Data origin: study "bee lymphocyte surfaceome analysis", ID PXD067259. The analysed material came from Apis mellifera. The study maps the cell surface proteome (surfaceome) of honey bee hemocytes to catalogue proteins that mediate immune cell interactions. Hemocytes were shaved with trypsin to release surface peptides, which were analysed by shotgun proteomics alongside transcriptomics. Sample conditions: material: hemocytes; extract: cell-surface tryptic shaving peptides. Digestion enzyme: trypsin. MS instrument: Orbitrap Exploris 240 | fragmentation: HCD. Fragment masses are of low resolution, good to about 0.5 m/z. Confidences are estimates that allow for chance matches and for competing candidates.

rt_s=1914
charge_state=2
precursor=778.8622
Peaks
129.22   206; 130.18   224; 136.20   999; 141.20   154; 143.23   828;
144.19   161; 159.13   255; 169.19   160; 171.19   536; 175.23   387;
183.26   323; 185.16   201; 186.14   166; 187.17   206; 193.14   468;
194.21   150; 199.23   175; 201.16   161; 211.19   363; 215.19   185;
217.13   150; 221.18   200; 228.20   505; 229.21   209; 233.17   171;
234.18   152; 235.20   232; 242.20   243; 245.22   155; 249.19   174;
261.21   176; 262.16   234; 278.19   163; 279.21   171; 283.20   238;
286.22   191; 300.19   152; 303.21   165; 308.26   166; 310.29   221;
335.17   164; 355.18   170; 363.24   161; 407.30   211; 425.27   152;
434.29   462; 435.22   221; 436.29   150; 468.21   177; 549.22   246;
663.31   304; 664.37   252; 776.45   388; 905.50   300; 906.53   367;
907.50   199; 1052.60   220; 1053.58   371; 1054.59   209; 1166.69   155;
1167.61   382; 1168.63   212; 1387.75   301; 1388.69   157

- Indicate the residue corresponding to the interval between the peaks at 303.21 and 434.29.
  The two peaks differ by 131.08; this matches methionine (M), residue mass 131.04.

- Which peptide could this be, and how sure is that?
  AVGYNFELNDMQR (secure)

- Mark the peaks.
  136.20,imm. Y
143.23,a2
171.19,b2
175.23,y1
228.20,b3
286.22,y2-NH3
303.21,y2
363.24,a4
434.29,y3
549.22,y4
663.31,y5
776.45,y6
905.50,y7
1052.60,y8
1166.69,y9

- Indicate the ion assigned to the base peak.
  Ion: imm. Y. m/z: 136.20. Corresponds to the immonium ion of tyrosine.

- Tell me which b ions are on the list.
  b2 and b3.